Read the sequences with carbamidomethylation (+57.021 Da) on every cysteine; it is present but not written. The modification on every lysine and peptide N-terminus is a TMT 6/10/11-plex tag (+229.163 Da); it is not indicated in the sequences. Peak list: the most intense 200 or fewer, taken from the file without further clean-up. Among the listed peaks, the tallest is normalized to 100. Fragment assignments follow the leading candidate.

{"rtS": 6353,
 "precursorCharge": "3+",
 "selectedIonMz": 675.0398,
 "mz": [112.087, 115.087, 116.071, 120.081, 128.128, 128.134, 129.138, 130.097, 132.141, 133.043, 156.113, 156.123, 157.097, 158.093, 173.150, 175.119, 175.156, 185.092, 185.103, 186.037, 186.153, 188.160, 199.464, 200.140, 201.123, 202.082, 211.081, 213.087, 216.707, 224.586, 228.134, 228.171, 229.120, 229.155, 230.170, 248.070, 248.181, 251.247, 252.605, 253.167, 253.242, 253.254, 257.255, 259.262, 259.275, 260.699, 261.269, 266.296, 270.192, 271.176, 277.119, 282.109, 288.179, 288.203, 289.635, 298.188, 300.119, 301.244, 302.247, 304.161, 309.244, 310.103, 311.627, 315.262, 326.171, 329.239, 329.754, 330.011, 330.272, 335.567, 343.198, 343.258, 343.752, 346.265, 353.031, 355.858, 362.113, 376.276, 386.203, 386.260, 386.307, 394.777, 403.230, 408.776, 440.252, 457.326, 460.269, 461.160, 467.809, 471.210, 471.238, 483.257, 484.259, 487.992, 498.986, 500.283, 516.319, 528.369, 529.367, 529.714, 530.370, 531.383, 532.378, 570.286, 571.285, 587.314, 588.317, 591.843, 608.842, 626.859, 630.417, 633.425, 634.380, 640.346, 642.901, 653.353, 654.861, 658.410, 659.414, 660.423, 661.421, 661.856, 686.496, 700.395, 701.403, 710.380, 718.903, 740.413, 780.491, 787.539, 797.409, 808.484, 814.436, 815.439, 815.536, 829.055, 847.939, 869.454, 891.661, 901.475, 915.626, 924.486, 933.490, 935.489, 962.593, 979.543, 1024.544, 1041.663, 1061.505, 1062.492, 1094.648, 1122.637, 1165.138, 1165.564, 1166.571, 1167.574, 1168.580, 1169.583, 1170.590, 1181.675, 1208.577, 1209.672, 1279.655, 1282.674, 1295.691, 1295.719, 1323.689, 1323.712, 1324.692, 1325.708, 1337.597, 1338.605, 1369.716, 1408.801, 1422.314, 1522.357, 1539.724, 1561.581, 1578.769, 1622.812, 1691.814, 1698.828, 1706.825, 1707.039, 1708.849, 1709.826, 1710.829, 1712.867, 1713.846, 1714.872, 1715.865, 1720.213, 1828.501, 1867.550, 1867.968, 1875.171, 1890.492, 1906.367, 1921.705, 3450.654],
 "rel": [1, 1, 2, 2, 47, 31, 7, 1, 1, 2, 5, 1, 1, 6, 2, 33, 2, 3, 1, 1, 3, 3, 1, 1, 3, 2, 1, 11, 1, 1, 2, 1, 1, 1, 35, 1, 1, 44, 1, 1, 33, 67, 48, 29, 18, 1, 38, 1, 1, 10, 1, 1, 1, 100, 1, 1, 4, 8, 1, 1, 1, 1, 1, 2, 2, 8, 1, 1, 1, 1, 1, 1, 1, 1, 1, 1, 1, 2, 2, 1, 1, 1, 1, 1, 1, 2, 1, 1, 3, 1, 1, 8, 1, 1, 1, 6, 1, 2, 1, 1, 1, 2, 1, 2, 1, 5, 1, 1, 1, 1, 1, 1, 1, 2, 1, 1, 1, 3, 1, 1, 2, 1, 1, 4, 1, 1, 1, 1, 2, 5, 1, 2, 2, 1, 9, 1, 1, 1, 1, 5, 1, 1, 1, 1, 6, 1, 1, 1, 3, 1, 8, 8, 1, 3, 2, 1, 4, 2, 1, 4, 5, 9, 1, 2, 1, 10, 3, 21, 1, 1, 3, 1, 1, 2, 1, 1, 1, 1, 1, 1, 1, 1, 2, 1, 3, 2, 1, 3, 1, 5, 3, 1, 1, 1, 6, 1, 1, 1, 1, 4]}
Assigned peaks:
imm. R-17	112.09
imm. F	120.08
reporter	128.13
reporter	128.13
reporter	129.14
imm. C(cam)	133.04
y1-17	158.09
y1	175.12
tag ion	230.17
y2-18	270.19
y2-17	271.18
internal SPD-18	282.11
y2	288.20
internal SPD	300.12
a1	301.24
a1+i	302.25
internal PDI	326.17
b1	329.24
b2^2	343.75
internal CSN	362.11
y3-17	386.20
y3	403.23
y4-17	483.26
y4-17+i	484.26
y4	500.28
y5-17	570.29
y5-17+i	571.29
y5	587.31
y5+i	588.32
internal KEF	634.38
b7-18^2	653.35
b2	686.50
y6	700.40
y6+i	701.40
b8^2	718.90
a3	787.54
y7-17	797.41
y7	814.44
y7+i	815.44
b3	815.54
y12^2	847.94
y8	901.48
y9	1061.51
a5	1094.65
b5	1122.64
a6	1181.68
y10	1208.58
b6	1209.67
a7	1295.72
b7	1323.71
Putative IDs:
* VKEFCSNLSPDIR [0.99]
Modified residues: only the fixed ones | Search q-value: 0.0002 | From protein: Serine/threonine-protein phosphatase 2A regulatory subunit A (MGAL_10B028679, A0A8B6HB25) | Protein's organism: Mytilus galloprovincialis | Order not shown by the fragments: none

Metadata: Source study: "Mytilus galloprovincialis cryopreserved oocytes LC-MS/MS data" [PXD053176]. Sample from Mytilus galloprovincialis. Protein extraction, acetone precipitation, TCEP reduction, iodoacetamide alkylation, trypsin digestion, TMT10plex labelling, multiplexing and pre-fractionation into 8 fractions; LC-ESI-MS/MS on an LTQ Orbitrap Elite. The sample: material: oocytes; multiplexed conditions: seawater control, DMSO 1.5 M, ethylene glycol 1.5 M, each cryoprotectant with flash freezing or monitored slow freezing; fraction: 6. The peptides result from digestion with trypsin. The spectra were recorded on LTQ Orbitrap Elite.